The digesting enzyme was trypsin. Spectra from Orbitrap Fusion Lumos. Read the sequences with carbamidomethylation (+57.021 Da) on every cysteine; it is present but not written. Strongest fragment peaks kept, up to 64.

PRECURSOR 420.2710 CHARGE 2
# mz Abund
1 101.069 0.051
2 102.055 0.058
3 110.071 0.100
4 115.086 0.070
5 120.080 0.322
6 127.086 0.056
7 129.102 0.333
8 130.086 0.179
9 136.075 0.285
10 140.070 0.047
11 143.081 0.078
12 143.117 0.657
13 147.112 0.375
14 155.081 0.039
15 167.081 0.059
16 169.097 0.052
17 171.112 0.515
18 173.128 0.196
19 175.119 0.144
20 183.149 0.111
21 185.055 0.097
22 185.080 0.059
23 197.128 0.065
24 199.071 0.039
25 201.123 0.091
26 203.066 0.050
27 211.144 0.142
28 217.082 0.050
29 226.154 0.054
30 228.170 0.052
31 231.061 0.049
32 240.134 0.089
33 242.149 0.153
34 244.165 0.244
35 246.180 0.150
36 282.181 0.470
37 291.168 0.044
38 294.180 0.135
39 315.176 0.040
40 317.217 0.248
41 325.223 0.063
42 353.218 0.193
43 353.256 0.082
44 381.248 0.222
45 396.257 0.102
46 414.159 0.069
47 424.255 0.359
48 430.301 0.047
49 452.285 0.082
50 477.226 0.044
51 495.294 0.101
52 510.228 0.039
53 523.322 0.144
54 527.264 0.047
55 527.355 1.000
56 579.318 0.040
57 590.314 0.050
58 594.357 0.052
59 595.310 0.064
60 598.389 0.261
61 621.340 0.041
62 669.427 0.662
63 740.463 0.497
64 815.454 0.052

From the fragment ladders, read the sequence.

Given a precursor m/z of 420.2710 and a charge of 2+, the neutral mass equals 838.527 Da.

y ions read from the C-terminal end; the starting point is water plus a proton (19.018):
y1 147.112: +128.094 = K
y2 246.180: +99.068 = V
y3 317.217: +71.037 = A
y4 430.301: +113.084 = L/I
y5 527.355: +97.054 = P
y6 598.389: +71.034 = A
y7 669.427: +71.038 = A
y8 740.463: +71.036 = A
Delta (MH+ - last y): 99.07 = V

b ladder, read from the N-terminal end, beginning with a proton (1.007):
b2 171.112: +170.105 = possibly A + V, or G + L/I
b3 242.149: +71.037 = A
b(n) 523.322: +281.173 = an unread stretch
b(n) 594.357: +71.035 = A
Final b -> MH+ less water: 227.17 = possibly K + V

Answer: the peptide is VAAAPLAVK, with calculated mass 838.528 Da. The steps do not tell L from I, so the letters chosen there are not shown by the ladders.

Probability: 99%
Annotation:
* 115.086 = int(AA-CO)
* 129.102 = y1-H2O
* 130.086 = y1-NH3
* 143.081 = int(AA)
* 143.117 = a2
* 147.112 = y1
* 169.097 = int(AP)
* 171.112 = b2
* 183.149 = int(PL-CO)
* 211.144 = int(PL)
* 228.170 = y2-H2O
* 240.134 = int(AAP)
* 242.149 = b3
* 246.180 = y2
* 282.181 = int(APL)
* 317.217 = y3
* 353.218 = int(AAPL)
* 381.248 = int(PLAV)
* 430.301 = y4
* 523.322 = b6
* 527.355 = y5
* 594.357 = b7
* 598.389 = y6
* 669.427 = y7
* 740.463 = y8